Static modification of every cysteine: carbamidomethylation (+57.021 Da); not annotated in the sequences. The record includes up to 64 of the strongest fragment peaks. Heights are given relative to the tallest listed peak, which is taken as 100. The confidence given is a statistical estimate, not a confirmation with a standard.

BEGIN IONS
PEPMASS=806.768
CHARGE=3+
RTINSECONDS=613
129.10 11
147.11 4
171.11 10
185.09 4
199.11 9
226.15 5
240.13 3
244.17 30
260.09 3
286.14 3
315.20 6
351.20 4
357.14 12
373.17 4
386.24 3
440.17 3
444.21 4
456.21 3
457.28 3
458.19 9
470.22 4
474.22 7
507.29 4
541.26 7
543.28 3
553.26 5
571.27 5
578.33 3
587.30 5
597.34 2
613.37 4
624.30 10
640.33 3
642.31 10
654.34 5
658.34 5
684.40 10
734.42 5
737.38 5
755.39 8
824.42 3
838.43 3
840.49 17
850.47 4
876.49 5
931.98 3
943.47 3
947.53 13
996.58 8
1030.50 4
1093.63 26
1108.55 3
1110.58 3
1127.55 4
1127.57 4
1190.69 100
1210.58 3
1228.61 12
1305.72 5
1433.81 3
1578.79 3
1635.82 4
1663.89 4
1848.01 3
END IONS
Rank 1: TPSGDLAITEKDPPGVGVAGVAAAPK [0.99]
Mods: none
Molecular formula: C106H176N28O36
Matched intensity: 83%
Backbone bonds with an ion: 21 of 25
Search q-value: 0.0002
Measured neutral mass: 2417.282 Da
Stretches of unproven order: T1-P2, G4-D5, T9-E10, G15-V16
Annotated peaks: 129.10 y1-H2O, 147.11 y1, 171.11 a2, 185.09 internal-PS, 199.11 b2, 226.15 y2-H2O, 240.13 internal-AAP, 244.17 y2, 260.09 internal-SGD, 286.14 b3, 315.20 y3, 351.20 internal-PPGV, 357.14 internal-PSGD, 373.17 internal-EKD, 386.24 y4, 440.17 b5-H2O, 457.28 y5, 458.19 b5, 474.22 internal-TEKD, 507.29 internal-PPGVGV, 541.26 internal-PSGDLA, 543.28 a6, 553.26 b6-H2O, 571.27 b6, 613.37 y7, 624.30 b7-H2O, 642.31 b7, 684.40 y8, 737.38 b8-H2O, 755.39 b8, 838.43 b9-H2O, 840.49 y10, 931.98 b20^2+, 996.58 y12, 1093.63 y13, 1110.58 y24^2+, 1190.69 y14, 1210.58 b12-H2O, 1228.61 b12, 1305.72 y15, 1433.81 y16, 1578.79 b16, 1635.82 b17, 1663.89 y18, 1848.01 y20

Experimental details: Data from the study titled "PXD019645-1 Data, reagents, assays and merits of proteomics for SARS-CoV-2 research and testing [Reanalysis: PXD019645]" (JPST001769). enzyme=trypsin. Note that the instrument was Orbitrap Fusion Lumos.